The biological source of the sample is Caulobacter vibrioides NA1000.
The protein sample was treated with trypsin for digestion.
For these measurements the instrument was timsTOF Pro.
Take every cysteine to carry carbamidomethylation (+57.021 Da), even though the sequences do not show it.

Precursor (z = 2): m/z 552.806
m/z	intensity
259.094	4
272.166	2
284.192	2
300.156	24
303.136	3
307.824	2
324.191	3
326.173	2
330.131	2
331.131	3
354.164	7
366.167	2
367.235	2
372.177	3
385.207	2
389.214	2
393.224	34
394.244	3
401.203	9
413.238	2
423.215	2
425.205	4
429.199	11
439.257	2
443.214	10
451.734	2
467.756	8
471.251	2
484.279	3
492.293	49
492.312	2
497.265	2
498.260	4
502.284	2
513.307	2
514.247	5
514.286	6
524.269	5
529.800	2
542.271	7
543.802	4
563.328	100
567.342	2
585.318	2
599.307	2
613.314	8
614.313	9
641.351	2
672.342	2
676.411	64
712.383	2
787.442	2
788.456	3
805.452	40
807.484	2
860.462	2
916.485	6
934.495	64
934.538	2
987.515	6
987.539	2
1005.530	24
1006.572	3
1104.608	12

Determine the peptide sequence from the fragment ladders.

Precursor m/z 552.806 at 2+ works out to 1103.597 Da neutral mass.

We read the y series from the C-terminus, starting from water plus a proton (19.018):
y? 393.224: +374.206 = a gap (residues unknown)
y? 492.293: +99.069 = V
y? 563.328: +71.035 = A
y? 676.411: +113.083 = L/I
y? 805.452: +129.041 = E
y? 934.495: +129.043 = E
y? 1005.530: +71.035 = A
Delta mass, final y ion to intact peptide (MH+): 99.07 = V

From the N-terminus, the b series, with one proton (1.007) as its origin:
b? 300.156: +299.149 = tentatively L/I + W, order unknown
b? 429.199: +129.043 = E
b? 613.314: +184.115 = tentatively A + L/I, order unknown
b? 712.383: +99.069 = V
Last b -> MH+ - H2O (whole peptide): 374.21 = a gap (residues unknown)

Reading, N- to C-terminus: VAEELAV[374.206 Da] (unresolved stretches are given as masses). Mass does not tell L from I, so L stands for either.

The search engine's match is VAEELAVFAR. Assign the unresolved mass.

Gap 374.206 -> FAR (374.207)
Its calculated mass is 1103.598 Da, and the precursor gives 1103.597.

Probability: 0.99
Matched peaks: y5 563.328; y8 934.495; y6 676.411; y4 492.293; y7 805.452; y3 393.224; y9 1005.530; b3 300.156; precursor 1104.608; b4 429.199; int(AEEL) 443.214; a4 401.203; y8++ 467.756; b6 613.314; int(EEL-H2O) 354.164; y8-H2O 916.485; y9-H2O 987.515; b5-H2O 524.269; precursor-H2O++ 543.802; int(EEL) 372.177; int(AVFA) 389.214; int(AEE) 330.131; b7 712.383; int(ELAV) 413.238; y7-H2O 787.442; a6 585.318